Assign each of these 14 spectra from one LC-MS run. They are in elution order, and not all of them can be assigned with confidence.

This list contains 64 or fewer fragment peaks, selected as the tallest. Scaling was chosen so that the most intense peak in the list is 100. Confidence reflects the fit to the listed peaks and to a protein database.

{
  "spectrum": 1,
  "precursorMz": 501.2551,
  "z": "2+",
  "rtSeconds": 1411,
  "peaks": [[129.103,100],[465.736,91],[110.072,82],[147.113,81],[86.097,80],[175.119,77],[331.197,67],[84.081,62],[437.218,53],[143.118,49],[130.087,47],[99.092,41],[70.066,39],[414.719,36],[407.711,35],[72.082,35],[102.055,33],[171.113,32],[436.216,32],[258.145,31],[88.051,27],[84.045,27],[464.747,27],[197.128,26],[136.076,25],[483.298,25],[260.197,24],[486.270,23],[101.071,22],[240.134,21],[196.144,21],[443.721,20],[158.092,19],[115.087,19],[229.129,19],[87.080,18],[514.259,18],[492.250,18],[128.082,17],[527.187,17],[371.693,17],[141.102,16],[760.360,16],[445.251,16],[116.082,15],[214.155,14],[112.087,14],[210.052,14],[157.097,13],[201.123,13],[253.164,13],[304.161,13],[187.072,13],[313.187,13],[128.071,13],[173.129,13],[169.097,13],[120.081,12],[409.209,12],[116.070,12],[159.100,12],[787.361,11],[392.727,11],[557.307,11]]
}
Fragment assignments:
84.045 imm Q-NH3
86.097 imm L/I
101.071 a1
112.087 imm R-NH3
158.092 y1-NH3
175.119 y1
214.155 a2
229.129 y2-NH3
313.187 b3
437.218 y8 2+
445.251 y4
492.250 precursor-H2O 2+
760.360 y7
Sequence: QLADQ[Deamidated]AQAR (0.55)

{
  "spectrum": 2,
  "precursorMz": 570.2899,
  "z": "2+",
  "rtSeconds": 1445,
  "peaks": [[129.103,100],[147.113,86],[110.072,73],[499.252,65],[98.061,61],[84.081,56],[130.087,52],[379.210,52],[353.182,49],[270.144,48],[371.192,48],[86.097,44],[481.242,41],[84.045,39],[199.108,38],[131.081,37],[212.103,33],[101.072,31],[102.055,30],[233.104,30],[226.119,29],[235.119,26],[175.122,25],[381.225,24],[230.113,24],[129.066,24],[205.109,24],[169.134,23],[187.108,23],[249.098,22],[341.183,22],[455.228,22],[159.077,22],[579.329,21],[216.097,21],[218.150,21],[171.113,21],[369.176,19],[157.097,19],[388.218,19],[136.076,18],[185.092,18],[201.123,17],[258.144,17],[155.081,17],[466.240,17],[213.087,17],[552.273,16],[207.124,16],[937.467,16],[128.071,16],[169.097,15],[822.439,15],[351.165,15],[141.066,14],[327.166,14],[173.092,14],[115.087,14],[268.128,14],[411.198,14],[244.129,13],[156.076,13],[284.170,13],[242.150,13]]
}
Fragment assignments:
84.045 imm Q-NH3
86.097 imm L/I
101.072 imm Q
136.076 imm Y
175.122 y1
185.092 b2-H2O
466.240 y3
579.329 y4
822.439 y6
937.467 y7
Sequence: TTDGK[Carboxymethyl]IYQR (0.40)

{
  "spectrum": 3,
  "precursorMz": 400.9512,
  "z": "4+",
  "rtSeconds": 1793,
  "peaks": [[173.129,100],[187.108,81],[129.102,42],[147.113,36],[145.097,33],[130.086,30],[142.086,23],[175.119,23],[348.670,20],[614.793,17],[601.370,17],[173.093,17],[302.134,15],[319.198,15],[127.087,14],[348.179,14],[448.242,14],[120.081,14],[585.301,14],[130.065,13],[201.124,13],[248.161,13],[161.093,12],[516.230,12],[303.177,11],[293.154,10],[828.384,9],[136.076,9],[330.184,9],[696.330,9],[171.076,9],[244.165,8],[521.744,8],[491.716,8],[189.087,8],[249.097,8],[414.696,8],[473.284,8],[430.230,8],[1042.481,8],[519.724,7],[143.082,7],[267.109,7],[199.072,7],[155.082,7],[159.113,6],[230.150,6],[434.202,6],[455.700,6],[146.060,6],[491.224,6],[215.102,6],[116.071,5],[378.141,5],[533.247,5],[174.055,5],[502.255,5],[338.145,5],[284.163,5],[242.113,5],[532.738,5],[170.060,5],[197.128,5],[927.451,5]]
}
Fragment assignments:
116.071 y2-NH3 2+
129.102 y1-H2O
130.086 y1-NH3
145.097 a2
147.113 y1
155.082 b2-H2O
173.093 b2
230.150 y2-H2O
242.113 b3-H2O
248.161 y2
293.154 y5 2+
302.134 internal EAT
319.198 y3
338.145 internal HEA
348.179 y6-H2O 2+
348.670 y6-NH3 2+
414.696 y7 2+
430.230 y4-H2O
448.242 y4
502.255 internal SIK[Carboxymethyl]D
516.230 internal K[Carboxymethyl]DVD
521.744 y9 2+
585.301 y5
614.793 y10 2+
696.330 y6-NH3
828.384 y7
927.451 y8
1042.481 y9
Sequence: ATSIK[Carboxymethyl]DVDQHEATK (0.75)

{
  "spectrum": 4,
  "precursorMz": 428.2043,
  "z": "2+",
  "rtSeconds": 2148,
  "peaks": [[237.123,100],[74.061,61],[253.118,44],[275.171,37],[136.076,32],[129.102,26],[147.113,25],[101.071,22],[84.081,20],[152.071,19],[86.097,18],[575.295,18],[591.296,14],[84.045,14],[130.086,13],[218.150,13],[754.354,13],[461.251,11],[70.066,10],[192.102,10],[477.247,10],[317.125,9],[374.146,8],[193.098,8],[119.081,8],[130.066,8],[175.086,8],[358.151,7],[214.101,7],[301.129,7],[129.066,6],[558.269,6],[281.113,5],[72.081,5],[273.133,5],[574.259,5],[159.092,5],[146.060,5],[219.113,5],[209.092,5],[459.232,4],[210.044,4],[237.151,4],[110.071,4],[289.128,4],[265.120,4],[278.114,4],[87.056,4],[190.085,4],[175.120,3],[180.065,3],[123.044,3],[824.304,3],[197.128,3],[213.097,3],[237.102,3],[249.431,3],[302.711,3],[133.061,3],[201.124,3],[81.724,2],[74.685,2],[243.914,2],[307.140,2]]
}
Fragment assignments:
74.061 a1
84.081 imm K-NH3
87.056 imm N
101.071 internal GA-CO
129.066 internal GA
129.102 y1-H2O
130.086 y1-NH3
136.076 imm Y
147.113 y1
159.092 imm W
201.124 y2-NH3
218.150 y2
237.123 a2
265.120 b2
275.171 y3
278.114 internal YN
289.128 internal NW[Oxidation]-CO
317.125 internal NW[Oxidation]
374.146 internal NW[Oxidation]G
477.247 y4
574.259 y5-NH3
591.296 y5
754.354 y6
Sequence: TYNW[Oxidation]GAK (0.60)

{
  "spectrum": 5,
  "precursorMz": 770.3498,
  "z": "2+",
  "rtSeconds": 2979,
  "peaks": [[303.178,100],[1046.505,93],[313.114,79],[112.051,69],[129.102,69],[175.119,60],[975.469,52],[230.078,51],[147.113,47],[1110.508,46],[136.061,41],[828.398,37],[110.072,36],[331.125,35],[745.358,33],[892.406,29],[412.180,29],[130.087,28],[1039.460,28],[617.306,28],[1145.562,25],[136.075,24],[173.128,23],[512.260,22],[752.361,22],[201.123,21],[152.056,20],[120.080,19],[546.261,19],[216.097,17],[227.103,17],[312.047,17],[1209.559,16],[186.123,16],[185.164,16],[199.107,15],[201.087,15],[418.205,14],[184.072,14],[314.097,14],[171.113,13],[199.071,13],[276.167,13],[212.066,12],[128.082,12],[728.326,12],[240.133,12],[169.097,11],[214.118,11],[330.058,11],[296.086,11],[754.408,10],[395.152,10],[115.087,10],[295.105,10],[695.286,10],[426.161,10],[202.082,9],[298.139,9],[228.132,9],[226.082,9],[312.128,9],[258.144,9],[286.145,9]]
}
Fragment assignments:
120.080 imm F
175.119 y1
202.082 a2
212.066 b2-H2O
230.078 b2
303.178 y2
313.114 b3-H2O
314.097 b3-NH3
331.125 b3
412.180 b4-H2O
418.205 y3
546.261 y4
617.306 y5
728.326 y6-NH3
745.358 y6
828.398 y7-CH4SO
892.406 y7
975.469 y8-CH4SO
1039.460 y8
1046.505 y9-CH4SO
1110.508 y9
1209.559 y10
Sequence: NN[Deamidated]TVAFM[Oxidation]QAQDQR (0.50) or N[Deamidated]NTVAFM[Oxidation]QAQDQR (0.45)
Positional isomers that this scan does not fully resolve.

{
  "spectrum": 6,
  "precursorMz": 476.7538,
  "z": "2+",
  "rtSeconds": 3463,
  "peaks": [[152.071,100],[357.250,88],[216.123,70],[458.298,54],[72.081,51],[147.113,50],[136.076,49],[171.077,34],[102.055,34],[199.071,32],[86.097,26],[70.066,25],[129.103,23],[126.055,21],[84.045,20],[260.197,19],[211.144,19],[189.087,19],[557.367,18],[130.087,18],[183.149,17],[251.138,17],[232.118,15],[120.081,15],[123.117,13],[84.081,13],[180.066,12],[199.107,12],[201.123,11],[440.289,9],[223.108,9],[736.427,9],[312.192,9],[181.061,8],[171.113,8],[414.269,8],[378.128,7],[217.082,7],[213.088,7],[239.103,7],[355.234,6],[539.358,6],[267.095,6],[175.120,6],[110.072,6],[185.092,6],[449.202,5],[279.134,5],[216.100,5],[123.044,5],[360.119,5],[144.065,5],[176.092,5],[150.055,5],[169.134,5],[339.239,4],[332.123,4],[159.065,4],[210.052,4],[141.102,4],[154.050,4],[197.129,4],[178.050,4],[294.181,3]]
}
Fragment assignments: none made
Sequence: no confident match

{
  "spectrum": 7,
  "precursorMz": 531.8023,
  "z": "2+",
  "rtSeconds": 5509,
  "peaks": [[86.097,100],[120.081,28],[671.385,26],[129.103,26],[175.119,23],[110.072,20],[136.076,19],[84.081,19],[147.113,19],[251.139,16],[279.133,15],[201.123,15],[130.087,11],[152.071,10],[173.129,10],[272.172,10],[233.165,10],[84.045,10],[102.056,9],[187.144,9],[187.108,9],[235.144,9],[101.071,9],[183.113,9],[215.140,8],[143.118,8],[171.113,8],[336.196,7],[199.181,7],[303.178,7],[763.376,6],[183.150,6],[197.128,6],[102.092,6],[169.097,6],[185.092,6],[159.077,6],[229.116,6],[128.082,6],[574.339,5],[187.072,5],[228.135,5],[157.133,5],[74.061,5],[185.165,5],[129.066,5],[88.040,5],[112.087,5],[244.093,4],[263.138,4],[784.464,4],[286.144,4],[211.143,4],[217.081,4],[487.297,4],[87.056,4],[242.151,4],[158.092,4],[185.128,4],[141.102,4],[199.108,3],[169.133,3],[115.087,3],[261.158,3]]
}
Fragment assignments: none made
Sequence: no peptide assigned

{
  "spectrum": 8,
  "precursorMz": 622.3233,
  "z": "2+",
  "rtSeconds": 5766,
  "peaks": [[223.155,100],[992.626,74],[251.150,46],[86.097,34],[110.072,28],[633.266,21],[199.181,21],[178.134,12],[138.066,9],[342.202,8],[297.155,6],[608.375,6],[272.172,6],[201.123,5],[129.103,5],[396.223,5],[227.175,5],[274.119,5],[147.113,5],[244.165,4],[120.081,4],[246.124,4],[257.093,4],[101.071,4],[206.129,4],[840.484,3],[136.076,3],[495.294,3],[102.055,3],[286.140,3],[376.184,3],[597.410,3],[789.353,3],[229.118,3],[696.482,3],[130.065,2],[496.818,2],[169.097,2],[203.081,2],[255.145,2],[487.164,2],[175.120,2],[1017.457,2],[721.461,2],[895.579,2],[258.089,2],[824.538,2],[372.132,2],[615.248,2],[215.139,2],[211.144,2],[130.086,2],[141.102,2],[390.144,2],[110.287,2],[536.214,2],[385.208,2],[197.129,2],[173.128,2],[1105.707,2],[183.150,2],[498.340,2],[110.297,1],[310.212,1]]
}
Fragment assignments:
86.097 imm L/I
129.103 y1-H2O
130.086 y1-NH3
147.113 y1
199.181 a2
227.175 b2
286.140 internal DIG
342.202 b3
372.132 internal PC[Carbamidomethyl]N
376.184 y3
385.208 internal DIGV
487.164 internal PC[Carbamidomethyl]NN[Deamidated]
536.214 y4
633.266 y5
789.353 y7
1017.457 y9
Sequence: LIDIGVPC[Carbamidomethyl]NN[Deamidated]K (0.70) or LIDIGVPC[Carbamidomethyl]N[Deamidated]NK (0.20)
Positional isomers that this scan does not fully resolve.

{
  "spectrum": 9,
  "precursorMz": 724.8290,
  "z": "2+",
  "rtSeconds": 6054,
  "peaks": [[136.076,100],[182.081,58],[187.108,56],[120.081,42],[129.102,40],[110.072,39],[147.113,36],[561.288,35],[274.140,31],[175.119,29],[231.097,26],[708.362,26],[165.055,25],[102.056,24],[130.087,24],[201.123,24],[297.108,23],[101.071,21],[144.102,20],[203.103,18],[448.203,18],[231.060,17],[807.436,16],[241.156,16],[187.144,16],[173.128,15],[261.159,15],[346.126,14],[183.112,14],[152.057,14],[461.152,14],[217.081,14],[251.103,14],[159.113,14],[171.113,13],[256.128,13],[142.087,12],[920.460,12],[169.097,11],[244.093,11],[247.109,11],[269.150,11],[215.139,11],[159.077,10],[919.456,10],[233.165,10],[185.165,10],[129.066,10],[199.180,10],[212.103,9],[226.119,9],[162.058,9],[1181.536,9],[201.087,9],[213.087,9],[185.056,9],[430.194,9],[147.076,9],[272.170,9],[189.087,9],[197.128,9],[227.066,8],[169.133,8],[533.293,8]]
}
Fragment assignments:
102.056 imm E
120.081 imm F
136.076 imm Y
147.076 a2
182.081 y1
244.093 b3-H2O
297.108 y2
346.126 internal TED
430.194 b4-H2O
448.203 b4
461.152 internal TEDD
533.293 a5
561.288 b5
708.362 b6
Sequence: SSSK[Carboxymethyl]IFVTEDDY (0.75)

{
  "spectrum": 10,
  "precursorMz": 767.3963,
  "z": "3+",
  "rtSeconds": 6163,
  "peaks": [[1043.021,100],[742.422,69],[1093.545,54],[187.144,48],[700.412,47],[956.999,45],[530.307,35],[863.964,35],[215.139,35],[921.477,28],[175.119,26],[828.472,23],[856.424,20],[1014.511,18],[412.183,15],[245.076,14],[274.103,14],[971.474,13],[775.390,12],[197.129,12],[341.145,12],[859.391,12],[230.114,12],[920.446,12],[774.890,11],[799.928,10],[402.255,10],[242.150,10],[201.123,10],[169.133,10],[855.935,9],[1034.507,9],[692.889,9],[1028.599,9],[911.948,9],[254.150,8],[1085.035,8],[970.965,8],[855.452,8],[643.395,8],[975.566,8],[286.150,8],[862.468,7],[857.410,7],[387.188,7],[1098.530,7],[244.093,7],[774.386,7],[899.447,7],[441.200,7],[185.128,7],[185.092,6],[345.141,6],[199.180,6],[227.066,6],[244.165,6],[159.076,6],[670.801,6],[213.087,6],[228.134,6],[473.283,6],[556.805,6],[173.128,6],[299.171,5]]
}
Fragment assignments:
159.076 internal TG
173.128 internal SL-CO
175.119 y1
187.144 a2
197.129 b2-H2O
201.123 internal SL
215.139 b2
228.134 internal VQ
242.150 internal LQ
244.093 internal DQ
244.165 a3
254.150 b3-H2O
274.103 internal TGD
286.150 y2-NH3
299.171 internal LQG
345.141 internal TGDA
387.188 b4
473.283 y4
530.307 y5
643.395 y6
692.889 y13 2+
700.412 y7
742.422 y14 2+
799.928 y15 2+
828.472 y8
855.452 y16-NH3 2+
863.964 y16 2+
921.477 y17 2+
956.999 y18 2+
1014.511 y19 2+
1034.507 y20-NH3 2+
1043.021 y20 2+
1085.035 y21-NH3 2+
1093.545 y21 2+
Sequence: LTGDADQDVREASLQGLGAVQR via the M+1 peak (0.99)
Intensity explained: 72%; Bonds covered: 15 of 21; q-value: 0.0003; Order not fixed by the main ion series: R10-L14, A19-Q21

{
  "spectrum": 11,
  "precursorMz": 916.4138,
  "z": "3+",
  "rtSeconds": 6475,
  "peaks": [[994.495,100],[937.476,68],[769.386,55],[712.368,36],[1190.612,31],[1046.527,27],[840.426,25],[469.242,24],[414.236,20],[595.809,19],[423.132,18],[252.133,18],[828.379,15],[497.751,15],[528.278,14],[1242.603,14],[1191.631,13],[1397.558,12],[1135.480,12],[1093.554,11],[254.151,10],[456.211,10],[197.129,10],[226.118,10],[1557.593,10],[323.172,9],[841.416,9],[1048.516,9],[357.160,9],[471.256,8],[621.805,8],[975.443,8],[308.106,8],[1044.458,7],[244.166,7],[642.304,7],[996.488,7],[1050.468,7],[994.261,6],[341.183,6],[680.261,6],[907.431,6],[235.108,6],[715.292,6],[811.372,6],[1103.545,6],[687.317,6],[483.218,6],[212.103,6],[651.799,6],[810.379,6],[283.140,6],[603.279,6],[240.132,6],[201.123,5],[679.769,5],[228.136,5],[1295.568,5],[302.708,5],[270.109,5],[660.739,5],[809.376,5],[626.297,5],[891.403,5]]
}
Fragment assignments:
197.129 internal PV
226.118 internal GPA
244.166 y2
254.151 internal PVG
283.140 internal GPAG
308.106 internal FC[Carbamidomethyl]
341.183 internal PTAA
357.160 internal C[Carbamidomethyl]PV
414.236 y4
423.132 internal DFC[Carbamidomethyl]
456.211 internal PTAAD
469.242 y11 2+
471.256 y5
497.751 y12 2+
528.278 y6
595.809 y14 2+
603.279 internal PTAADF
642.304 b6
712.368 y8
769.386 y9
828.379 b8
840.426 y10
937.476 y11
975.443 b9
994.495 y12
1044.458 y21-H2O 2+
1093.554 y13
1135.480 b10
1190.612 y14
1397.558 b12
1557.593 b13
Sequence: DEKPTAADFC[Carbamidomethyl]FDC[Carbamidomethyl]PVGPAGP[Oxidation]AGGP[Oxidation]GPK (0.70)

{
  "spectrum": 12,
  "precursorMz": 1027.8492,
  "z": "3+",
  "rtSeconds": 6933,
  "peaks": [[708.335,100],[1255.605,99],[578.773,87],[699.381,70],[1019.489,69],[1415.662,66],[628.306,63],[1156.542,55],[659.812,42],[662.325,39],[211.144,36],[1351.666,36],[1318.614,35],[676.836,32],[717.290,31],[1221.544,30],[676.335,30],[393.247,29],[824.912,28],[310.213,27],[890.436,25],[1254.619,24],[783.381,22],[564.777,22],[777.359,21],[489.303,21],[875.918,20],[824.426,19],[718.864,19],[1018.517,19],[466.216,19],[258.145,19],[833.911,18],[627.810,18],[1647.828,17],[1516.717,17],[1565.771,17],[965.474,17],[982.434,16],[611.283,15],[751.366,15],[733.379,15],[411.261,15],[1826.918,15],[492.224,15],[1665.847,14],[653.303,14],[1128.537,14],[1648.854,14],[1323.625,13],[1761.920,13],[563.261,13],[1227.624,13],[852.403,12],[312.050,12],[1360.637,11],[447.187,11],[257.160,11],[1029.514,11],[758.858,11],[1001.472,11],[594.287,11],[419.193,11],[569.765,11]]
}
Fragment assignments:
211.144 internal PI
310.213 internal VPI
411.261 internal PIVT
492.224 b4
563.261 b5
569.765 b10-H2O 2+
578.773 b10 2+
611.283 y11 2+
627.810 y12-CH4SO 2+
628.306 b11 2+
659.812 y12 2+
662.325 b6
676.335 y13-CH4SO 2+
676.836 b12 2+
699.381 y7
708.335 y13 2+
717.290 internal PPPYM[Oxidation]D
733.379 b13 2+
758.858 y14 2+
777.359 b7
824.426 b15-H2O 2+
824.912 b15-NH3 2+
890.436 b8
1001.472 b9-H2O
1019.489 b9
1156.542 b10
1221.544 y11
1254.619 y12-CH4SO
1255.605 b11
1318.614 y12
1323.625 b24-H2O 2+
1351.666 y13-CH4SO
1415.662 y13
1516.717 y14
1647.828 b15-H2O
1648.854 b15-NH3
1665.847 b15
1761.920 y17-CH4SO
Sequence: PEHQAVDIEHVPIVTPPPYM[Oxidation]DPANAQAK via the M+1 peak (0.90) or PEHQAVDIEHVPIVTPPP[Oxidation]YMDPANAQAK via the M+1 peak (0.10)
Positional isomers that this scan does not fully resolve.
Intensity explained: 75%; Bonds covered: 15 of 27; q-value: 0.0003; Order not fixed by the main ion series: P1-Q4, P18-D21, P22-K28

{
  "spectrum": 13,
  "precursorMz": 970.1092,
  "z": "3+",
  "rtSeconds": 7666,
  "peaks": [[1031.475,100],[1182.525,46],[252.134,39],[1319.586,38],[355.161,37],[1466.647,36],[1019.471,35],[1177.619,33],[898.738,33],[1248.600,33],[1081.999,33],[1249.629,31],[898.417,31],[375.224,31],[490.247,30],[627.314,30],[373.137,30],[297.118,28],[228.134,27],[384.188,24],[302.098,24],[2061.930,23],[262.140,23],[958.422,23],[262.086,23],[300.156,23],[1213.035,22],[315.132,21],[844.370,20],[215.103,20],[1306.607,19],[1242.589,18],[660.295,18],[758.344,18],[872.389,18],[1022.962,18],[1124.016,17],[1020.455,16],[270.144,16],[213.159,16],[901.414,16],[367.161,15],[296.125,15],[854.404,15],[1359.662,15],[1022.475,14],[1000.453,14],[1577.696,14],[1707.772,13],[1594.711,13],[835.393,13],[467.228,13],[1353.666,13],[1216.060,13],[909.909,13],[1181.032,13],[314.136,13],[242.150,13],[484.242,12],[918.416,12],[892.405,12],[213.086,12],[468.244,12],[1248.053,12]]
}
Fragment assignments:
213.086 internal DP
215.103 b2
242.150 internal QL
252.134 internal PTA-H2O
262.086 internal NM[Oxidation]
262.140 y2
270.144 internal PTA
296.125 internal DPT-H2O
314.136 internal DPT
355.161 internal PEQ
375.224 y3
384.188 internal PTAN
468.244 internal PEQL
484.242 b5
490.247 y4
627.314 y5
660.295 y10 2+
758.344 y6
854.404 y13 2+
872.389 y7
909.909 y14-NH3 2+
918.416 y14 2+
1019.471 y8
1022.475 y16-H2O 2+
1022.962 y16-NH3 2+
1031.475 y16 2+
1081.999 y17 2+
1182.525 y9
1216.060 y20-CH4SO 2+
1248.053 y20 2+
1319.586 y10
1466.647 y11
1577.696 y12-NH3
1594.711 y12
1707.772 y13
2061.930 y16
Sequence: VDPTANM[Oxidation]TPEQLQFHYFNMHDLDK via the M+1 peak (0.95)
Intensity explained: 59%; Bonds covered: 18 of 23; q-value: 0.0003; Order not fixed by the main ion series: V1-D2, P3-T4, N6-M7, P9-E10, D23-K24

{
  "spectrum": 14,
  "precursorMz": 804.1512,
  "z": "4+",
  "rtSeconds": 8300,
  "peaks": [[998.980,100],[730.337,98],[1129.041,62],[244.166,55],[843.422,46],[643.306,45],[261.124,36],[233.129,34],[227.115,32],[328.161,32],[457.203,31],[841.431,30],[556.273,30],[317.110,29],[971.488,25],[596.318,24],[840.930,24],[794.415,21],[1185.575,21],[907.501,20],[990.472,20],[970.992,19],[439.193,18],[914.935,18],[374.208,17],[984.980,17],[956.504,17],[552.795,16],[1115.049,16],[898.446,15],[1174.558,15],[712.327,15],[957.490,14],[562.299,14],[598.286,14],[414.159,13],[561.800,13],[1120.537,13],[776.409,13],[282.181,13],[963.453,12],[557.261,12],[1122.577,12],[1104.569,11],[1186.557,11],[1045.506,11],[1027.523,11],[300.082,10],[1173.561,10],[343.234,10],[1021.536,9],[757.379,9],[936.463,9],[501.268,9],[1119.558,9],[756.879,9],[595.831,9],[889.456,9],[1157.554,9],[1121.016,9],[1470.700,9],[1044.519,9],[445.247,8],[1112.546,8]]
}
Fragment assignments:
227.115 y2
233.129 internal YP-CO
261.124 internal YP
282.181 internal PIA
300.082 b3-NH3
317.110 b3
328.161 y3
374.208 internal PYL
414.159 b4
439.193 y4-H2O
445.247 internal APYL
457.203 y4
556.273 y5
598.286 b6
643.306 y6
712.327 y7-H2O
730.337 y7
843.422 y8
914.935 b15 2+
956.504 y9
963.453 b16 2+
990.472 b17-NH3 2+
998.980 b17 2+
1119.558 y10
1129.041 b19 2+
1185.575 b20 2+
Sequence: SNDPIAQNWRKPEEYPAPYLLSSVETAH via the M+1 peak (0.99)
Intensity explained: 58%; Bonds covered: 15 of 27; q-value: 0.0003; Order not fixed by the main ion series: S1-D3, I5-A6, Q7-Y15, A27-H28

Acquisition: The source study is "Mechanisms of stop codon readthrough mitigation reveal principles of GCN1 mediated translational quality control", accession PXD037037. Species in the dataset: Caenorhabditis elegans and Homo sapiens. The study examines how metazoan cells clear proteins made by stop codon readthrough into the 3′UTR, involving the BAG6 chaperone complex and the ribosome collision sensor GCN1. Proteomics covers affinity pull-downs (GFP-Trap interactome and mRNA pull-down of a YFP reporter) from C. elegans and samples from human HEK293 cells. Proteolysis: trypsin. Acquisition: HCD on Q Exactive HF.